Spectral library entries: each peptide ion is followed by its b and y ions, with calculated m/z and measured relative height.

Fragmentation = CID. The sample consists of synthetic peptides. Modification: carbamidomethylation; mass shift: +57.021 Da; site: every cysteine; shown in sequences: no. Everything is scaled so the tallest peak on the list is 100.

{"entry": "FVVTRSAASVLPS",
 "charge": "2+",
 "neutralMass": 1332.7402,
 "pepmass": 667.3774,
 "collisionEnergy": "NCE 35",
 "peaks": [[203.103,20,"y2"],[316.187,17,"y3"],[415.255,2,"y4"],[460.253,1,"b9^2"],[502.287,4,"y5"],[509.788,8,"b10^2"],[544.309,10,"y11^2"],[566.330,27,"b11^2"],[573.324,3,"y6"],[593.843,1,"y12^2"],[603.361,2,"b5"],[614.856,30,"b12^2"],[644.361,1,"y7"],[761.430,4,"b7"],[832.468,10,"b8"],[919.500,4,"b9"],[988.542,3,"y10"],[1018.568,36,"b10"],[1087.611,1,"y11"],[1131.652,100,"b11"]]}

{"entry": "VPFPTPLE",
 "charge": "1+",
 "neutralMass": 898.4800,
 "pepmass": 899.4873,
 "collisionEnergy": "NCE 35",
 "peaks": [[261.145,3,"y2"],[344.197,5,"b3"],[358.197,77,"y3"],[441.250,12,"b4"],[459.245,4,"y4"],[542.297,41,"b5"],[556.298,100,"y5"],[703.366,58,"y6"],[752.434,30,"b7"],[800.419,47,"y7"]]}

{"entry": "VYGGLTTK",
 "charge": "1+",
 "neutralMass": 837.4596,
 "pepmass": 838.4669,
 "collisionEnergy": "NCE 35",
 "peaks": [[248.160,5,"y2"],[263.139,2,"b2"],[349.208,50,"y3"],[377.182,8,"b4"],[462.292,28,"y4"],[490.266,14,"b5"],[519.314,24,"y5"],[576.335,100,"y6"],[591.314,12,"b6"],[692.361,16,"b7"],[739.398,28,"y7"]]}

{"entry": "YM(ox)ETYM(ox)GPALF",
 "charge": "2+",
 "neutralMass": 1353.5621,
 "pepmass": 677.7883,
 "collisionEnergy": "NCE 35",
 "peaks": [[279.170,43,"y2"],[311.106,14,"b2"],[440.149,21,"b3"],[447.260,21,"y4"],[504.282,93,"y5"],[541.196,36,"b4"],[651.317,100,"y6"],[704.260,43,"b5"],[814.380,36,"y7"],[851.295,79,"b6"],[908.316,14,"b7"],[915.428,21,"y8"],[1005.369,7,"b8"],[1044.471,14,"y9"],[1076.406,100,"b9"],[1189.490,50,"b10"],[1191.506,14,"y10"]]}